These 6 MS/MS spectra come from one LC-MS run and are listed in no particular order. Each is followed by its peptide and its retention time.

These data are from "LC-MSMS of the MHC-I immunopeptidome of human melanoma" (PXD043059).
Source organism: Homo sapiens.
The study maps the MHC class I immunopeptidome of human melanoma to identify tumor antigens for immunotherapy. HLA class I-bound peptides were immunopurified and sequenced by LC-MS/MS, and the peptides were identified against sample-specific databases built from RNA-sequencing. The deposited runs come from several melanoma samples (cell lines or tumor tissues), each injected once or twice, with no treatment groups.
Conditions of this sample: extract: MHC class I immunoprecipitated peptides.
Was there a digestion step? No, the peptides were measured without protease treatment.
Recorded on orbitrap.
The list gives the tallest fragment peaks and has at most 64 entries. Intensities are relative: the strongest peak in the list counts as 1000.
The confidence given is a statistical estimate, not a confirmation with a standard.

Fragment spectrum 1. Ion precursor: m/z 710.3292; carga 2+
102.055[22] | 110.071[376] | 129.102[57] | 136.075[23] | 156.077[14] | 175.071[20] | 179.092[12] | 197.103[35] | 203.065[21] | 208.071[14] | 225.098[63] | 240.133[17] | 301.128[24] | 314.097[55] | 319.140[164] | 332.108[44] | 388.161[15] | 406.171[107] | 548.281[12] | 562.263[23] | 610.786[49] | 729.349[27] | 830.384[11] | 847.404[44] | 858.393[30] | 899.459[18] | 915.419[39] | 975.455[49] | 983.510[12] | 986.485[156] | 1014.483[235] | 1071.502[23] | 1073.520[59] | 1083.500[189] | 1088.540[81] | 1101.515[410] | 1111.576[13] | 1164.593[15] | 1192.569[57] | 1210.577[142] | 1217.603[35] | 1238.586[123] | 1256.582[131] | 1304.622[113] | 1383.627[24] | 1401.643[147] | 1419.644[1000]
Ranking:
- DSELQREGVSHY (prob. 99%)
Matched peaks:
102.055[22] <imm(E)> | 110.071[376] <imm(H)> | 129.102[57] <?> | 136.075[23] <imm(Y)> | 156.077[14] <?> | 175.071[20] <a2> | 179.092[12] <?> | 197.103[35] <int(SH-CO)> | 203.065[21] <b2> | 208.071[14] <?> | 225.098[63] <int(SH)> | 240.133[17] <?> | 301.128[24] <y2-H2O> | 314.097[55] <b3-H2O> | 319.140[164] <y2> | 332.108[44] <b3> | 388.161[15] <y3-H2O> | 406.171[107] <y3> | 548.281[12] <?> | 562.263[23] <y5> | 610.786[49] <b11-H2O^2+> | 729.349[27] <b6> | 830.384[11] <y7-NH3> | 847.404[44] <y7> | 858.393[30] <b7> | 899.459[18] <?> | 915.419[39] <b8> | 975.455[49] <y8> | 983.510[12] <?> | 986.485[156] <a9> | 1014.483[235] <b9> | 1071.502[23] <?> | 1073.520[59] <a10> | 1083.500[189] <b10-H2O> | 1088.540[81] <y9> | 1101.515[410] <b10> | 1111.576[13] <?> | 1164.593[15] <?> | 1192.569[57] <?> | 1210.577[142] <a11> | 1217.603[35] <y10> | 1238.586[123] <b11> | 1256.582[131] <?> | 1304.622[113] <y11> | 1383.627[24] <?> | 1401.643[147] <?> | 1419.644[1000] <p>
Elution time: 42.9 minutes

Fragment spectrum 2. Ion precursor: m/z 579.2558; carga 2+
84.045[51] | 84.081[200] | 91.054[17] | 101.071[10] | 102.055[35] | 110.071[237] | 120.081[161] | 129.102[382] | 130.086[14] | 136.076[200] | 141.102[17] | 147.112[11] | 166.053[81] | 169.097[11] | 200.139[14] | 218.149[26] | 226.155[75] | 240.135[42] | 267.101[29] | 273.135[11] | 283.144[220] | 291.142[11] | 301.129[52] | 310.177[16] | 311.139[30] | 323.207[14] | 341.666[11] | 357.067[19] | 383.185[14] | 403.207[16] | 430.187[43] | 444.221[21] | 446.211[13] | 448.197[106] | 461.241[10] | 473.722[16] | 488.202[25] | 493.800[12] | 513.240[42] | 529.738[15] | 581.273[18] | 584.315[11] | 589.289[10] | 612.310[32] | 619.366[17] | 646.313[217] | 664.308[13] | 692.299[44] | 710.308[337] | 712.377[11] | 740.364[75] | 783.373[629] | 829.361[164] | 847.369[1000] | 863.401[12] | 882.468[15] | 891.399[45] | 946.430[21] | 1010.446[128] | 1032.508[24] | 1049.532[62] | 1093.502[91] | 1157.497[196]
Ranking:
- FYHGRTETM[Oxidation] (prob. 99%)
Matched peaks:
84.045[51] <imm(E-H2O)> | 84.081[200] <?> | 91.054[17] <?> | 101.071[10] <?> | 102.055[35] <imm(E)> | 110.071[237] <imm(H)> | 120.081[161] <imm(F)> | 129.102[382] <?> | 130.086[14] <?> | 136.076[200] <imm(Y)> | 141.102[17] <?> | 147.112[11] <?> | 166.053[81] <y1> | 169.097[11] <?> | 200.139[14] <?> | 218.149[26] <?> | 226.155[75] <?> | 240.135[42] <?> | 267.101[29] <y2> | 273.135[11] <int(YH-CO)> | 283.144[220] <a2> | 291.142[11] <?> | 301.129[52] <int(YH)> | 310.177[16] <?> | 311.139[30] <b2> | 323.207[14] <?> | 341.666[11] <?> | 357.067[19] <?> | 383.185[14] <?> | 403.207[16] <?> | 430.187[43] <b3-H2O> | 444.221[21] <int(GRTE)> | 446.211[13] <b7^2+> | 448.197[106] <b3> | 461.241[10] <?> | 473.722[16] <?> | 488.202[25] <?> | 493.800[12] <?> | 513.240[42] <?> | 529.738[15] <?> | 581.273[18] <?> | 584.315[11] <?> | 589.289[10] <y5-CH4SO> | 612.310[32] <?> | 619.366[17] <?> | 646.313[217] <y6-CH4SO> | 664.308[13] <?> | 692.299[44] <y6-H2O> | 710.308[337] <y6> | 712.377[11] <?> | 740.364[75] <?> | 783.373[629] <y7-CH4SO> | 829.361[164] <y7-H2O> | 847.369[1000] <y7> | 863.401[12] <?> | 882.468[15] <?> | 891.399[45] <b7> | 946.430[21] <y8-CH4SO> | 1010.446[128] <y8> | 1032.508[24] <?> | 1049.532[62] <?> | 1093.502[91] <?> | 1157.497[196] <p>
Elution time: 24.8 minutes

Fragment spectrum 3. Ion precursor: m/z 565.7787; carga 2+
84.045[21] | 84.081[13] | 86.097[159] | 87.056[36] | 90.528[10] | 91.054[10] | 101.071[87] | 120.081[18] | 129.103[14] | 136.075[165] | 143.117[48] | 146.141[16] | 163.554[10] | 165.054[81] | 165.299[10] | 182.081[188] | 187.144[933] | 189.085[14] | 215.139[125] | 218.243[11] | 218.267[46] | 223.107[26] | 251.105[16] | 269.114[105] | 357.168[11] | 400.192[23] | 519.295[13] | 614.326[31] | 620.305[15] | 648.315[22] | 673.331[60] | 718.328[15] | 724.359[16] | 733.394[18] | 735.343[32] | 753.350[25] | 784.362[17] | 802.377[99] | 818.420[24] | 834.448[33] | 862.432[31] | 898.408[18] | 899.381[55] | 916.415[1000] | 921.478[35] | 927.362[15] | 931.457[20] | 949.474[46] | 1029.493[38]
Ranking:
- TLNERFTSY (prob. 99%)
Matched peaks:
84.045[21] <imm(E-H2O)> | 84.081[13] <?> | 86.097[159] <imm(L/I)> | 87.056[36] <imm(N)> | 90.528[10] <?> | 91.054[10] <?> | 101.071[87] <?> | 120.081[18] <imm(F)> | 129.103[14] <?> | 136.075[165] <imm(Y)> | 143.117[48] <?> | 146.141[16] <?> | 163.554[10] <?> | 165.054[81] <?> | 165.299[10] <?> | 182.081[188] <y1> | 187.144[933] <a2> | 189.085[14] <int(TS)> | 215.139[125] <b2> | 218.243[11] <?> | 218.267[46] <?> | 223.107[26] <?> | 251.105[16] <y2-H2O> | 269.114[105] <y2> | 357.168[11] <?> | 400.192[23] <int(NER)> | 519.295[13] <?> | 614.326[31] <b5> | 620.305[15] <?> | 648.315[22] <?> | 673.331[60] <y5> | 718.328[15] <?> | 724.359[16] <?> | 733.394[18] <?> | 735.343[32] <?> | 753.350[25] <?> | 784.362[17] <y6-H2O> | 802.377[99] <y6> | 818.420[24] <?> | 834.448[33] <?> | 862.432[31] <?> | 898.408[18] <y7-H2O> | 899.381[55] <y7-NH3> | 916.415[1000] <y7> | 921.478[35] <a8> | 927.362[15] <?> | 931.457[20] <b8-H2O> | 949.474[46] <b8> | 1029.493[38] <y8>
Elution time: 58.1 minutes

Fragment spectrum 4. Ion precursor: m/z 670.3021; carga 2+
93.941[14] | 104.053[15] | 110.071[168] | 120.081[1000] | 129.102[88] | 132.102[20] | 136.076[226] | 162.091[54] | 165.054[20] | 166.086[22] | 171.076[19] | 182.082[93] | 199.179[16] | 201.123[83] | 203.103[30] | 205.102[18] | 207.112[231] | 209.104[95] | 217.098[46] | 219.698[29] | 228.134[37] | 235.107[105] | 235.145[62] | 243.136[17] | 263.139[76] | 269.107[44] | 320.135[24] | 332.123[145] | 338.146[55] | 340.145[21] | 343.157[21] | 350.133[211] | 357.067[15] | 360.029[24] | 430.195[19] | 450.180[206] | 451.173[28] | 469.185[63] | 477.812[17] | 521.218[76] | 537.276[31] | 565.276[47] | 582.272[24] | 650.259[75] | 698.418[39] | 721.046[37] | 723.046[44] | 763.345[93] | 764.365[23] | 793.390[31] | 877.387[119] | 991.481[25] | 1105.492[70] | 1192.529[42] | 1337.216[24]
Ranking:
- FSDLNLEAHMY (prob. 99%)
Matched peaks:
93.941[14] <?> | 104.053[15] <imm(M)> | 110.071[168] <imm(H)> | 120.081[1000] <imm(F)> | 129.102[88] <?> | 132.102[20] <?> | 136.076[226] <imm(Y)> | 162.091[54] <?> | 165.054[20] <?> | 166.086[22] <?> | 171.076[19] <?> | 182.082[93] <y1> | 199.179[16] <?> | 201.123[83] <?> | 203.103[30] <?> | 205.102[18] <?> | 207.112[231] <a2> | 209.104[95] <int(AH)> | 217.098[46] <b2-H2O> | 219.698[29] <?> | 228.134[37] <int(LN)> | 235.107[105] <b2> | 235.145[62] <?> | 243.136[17] <int(LE)> | 263.139[76] <?> | 269.107[44] <int(HM)> | 320.135[24] <int(EAH-H2O)> | 332.123[145] <b3-H2O> | 338.146[55] <int(EAH)> | 340.145[21] <int(AHM)> | 343.157[21] <?> | 350.133[211] <b3> | 357.067[15] <?> | 360.029[24] <?> | 430.195[19] <y7-H2O^2+> | 450.180[206] <y3> | 451.173[28] <?> | 469.185[63] <int(EAHM)> | 477.812[17] <?> | 521.218[76] <y4> | 537.276[31] <?> | 565.276[47] <?> | 582.272[24] <?> | 650.259[75] <y5> | 698.418[39] <?> | 721.046[37] <?> | 723.046[44] <?> | 763.345[93] <y6> | 764.365[23] <?> | 793.390[31] <?> | 877.387[119] <y7> | 991.481[25] <?> | 1105.492[70] <y9> | 1192.529[42] <y10> | 1337.216[24] <?>
Elution time: 81.2 minutes

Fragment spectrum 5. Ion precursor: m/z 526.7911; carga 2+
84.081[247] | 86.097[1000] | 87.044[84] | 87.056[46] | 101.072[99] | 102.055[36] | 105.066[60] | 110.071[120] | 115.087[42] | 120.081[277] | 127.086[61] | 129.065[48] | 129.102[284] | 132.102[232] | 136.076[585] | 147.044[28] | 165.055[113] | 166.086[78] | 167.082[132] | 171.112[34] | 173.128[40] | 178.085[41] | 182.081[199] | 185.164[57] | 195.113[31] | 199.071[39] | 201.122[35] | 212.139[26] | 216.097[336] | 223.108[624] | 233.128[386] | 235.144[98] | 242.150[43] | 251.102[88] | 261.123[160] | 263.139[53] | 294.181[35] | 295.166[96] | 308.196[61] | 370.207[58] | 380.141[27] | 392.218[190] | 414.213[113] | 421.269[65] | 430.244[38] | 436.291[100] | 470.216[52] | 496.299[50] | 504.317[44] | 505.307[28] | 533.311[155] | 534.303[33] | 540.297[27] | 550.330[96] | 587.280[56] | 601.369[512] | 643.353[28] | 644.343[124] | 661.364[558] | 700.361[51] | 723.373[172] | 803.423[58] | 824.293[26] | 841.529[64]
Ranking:
- KYAGLQPYL (prob. 99%)
Matched peaks:
84.081[247] <imm(K-NH3)> | 86.097[1000] <imm(L/I)> | 87.044[84] <?> | 87.056[46] <?> | 101.072[99] <imm(Q)> | 102.055[36] <?> | 105.066[60] <?> | 110.071[120] <?> | 115.087[42] <?> | 120.081[277] <?> | 127.086[61] <?> | 129.065[48] <?> | 129.102[284] <?> | 132.102[232] <y1> | 136.076[585] <imm(Y)> | 147.044[28] <?> | 165.055[113] <?> | 166.086[78] <?> | 167.082[132] <?> | 171.112[34] <?> | 173.128[40] <?> | 178.085[41] <?> | 182.081[199] <?> | 185.164[57] <?> | 195.113[31] <?> | 199.071[39] <?> | 201.122[35] <?> | 212.139[26] <?> | 216.097[336] <?> | 223.108[624] <?> | 233.128[386] <?> | 235.144[98] <?> | 242.150[43] <int(AGL)> | 251.102[88] <?> | 261.123[160] <?> | 263.139[53] <?> | 294.181[35] <?> | 295.166[96] <y2> | 308.196[61] <?> | 370.207[58] <int(AGLQ)> | 380.141[27] <?> | 392.218[190] <y3> | 414.213[113] <?> | 421.269[65] <?> | 430.244[38] <?> | 436.291[100] <?> | 470.216[52] <?> | 496.299[50] <?> | 504.317[44] <?> | 505.307[28] <?> | 533.311[155] <b5> | 534.303[33] <?> | 540.297[27] <?> | 550.330[96] <?> | 587.280[56] <?> | 601.369[512] <?> | 643.353[28] <b6-H2O> | 644.343[124] <b6-NH3> | 661.364[558] <b6> | 700.361[51] <?> | 723.373[172] <?> | 803.423[58] <?> | 824.293[26] <?> | 841.529[64] <?>
Elution time: 73.8 minutes

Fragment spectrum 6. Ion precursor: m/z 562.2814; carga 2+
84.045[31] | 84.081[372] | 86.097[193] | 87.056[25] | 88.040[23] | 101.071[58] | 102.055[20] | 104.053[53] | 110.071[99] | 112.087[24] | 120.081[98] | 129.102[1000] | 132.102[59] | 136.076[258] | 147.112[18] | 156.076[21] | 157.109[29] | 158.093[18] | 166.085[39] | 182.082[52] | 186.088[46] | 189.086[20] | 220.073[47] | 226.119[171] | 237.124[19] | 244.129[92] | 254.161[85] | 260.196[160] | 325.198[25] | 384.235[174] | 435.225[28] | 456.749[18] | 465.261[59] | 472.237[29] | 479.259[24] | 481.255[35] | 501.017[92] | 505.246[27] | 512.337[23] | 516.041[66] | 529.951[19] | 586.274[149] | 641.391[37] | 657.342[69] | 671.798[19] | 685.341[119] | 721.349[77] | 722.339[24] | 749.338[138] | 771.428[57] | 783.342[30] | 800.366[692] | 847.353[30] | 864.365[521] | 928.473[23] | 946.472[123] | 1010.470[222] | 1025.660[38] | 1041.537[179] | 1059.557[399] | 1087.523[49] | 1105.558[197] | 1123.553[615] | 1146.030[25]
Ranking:
- RPAM[Oxidation]NYDKL (prob. 99%)
Matched peaks:
84.045[31] <?> | 84.081[372] <imm(K-NH3)> | 86.097[193] <imm(L/I)> | 87.056[25] <imm(N)> | 88.040[23] <imm(D)> | 101.071[58] <?> | 102.055[20] <?> | 104.053[53] <imm(M)> | 110.071[99] <?> | 112.087[24] <imm(R-NH3)> | 120.081[98] <?> | 129.102[1000] <?> | 132.102[59] <y1> | 136.076[258] <imm(Y)> | 147.112[18] <?> | 156.076[21] <?> | 157.109[29] <?> | 158.093[18] <?> | 166.085[39] <?> | 182.082[52] <?> | 186.088[46] <?> | 189.086[20] <?> | 220.073[47] <?> | 226.119[171] <?> | 237.124[19] <?> | 244.129[92] <?> | 254.161[85] <b2> | 260.196[160] <y2> | 325.198[25] <b3> | 384.235[174] <?> | 435.225[28] <?> | 456.749[18] <?> | 465.261[59] <?> | 472.237[29] <b4> | 479.259[24] <?> | 481.255[35] <?> | 501.017[92] <?> | 505.246[27] <?> | 512.337[23] <?> | 516.041[66] <?> | 529.951[19] <?> | 586.274[149] <b5> | 641.391[37] <?> | 657.342[69] <?> | 671.798[19] <?> | 685.341[119] <b6-CH4SO> | 721.349[77] <a6> | 722.339[24] <?> | 749.338[138] <b6> | 771.428[57] <?> | 783.342[30] <?> | 800.366[692] <b7-CH4SO> | 847.353[30] <?> | 864.365[521] <b7> | 928.473[23] <?> | 946.472[123] <?> | 1010.470[222] <?> | 1025.660[38] <?> | 1041.537[179] <?> | 1059.557[399] <?> | 1087.523[49] <?> | 1105.558[197] <?> | 1123.553[615] <p> | 1146.030[25] <?>
Elution time: 35.9 minutes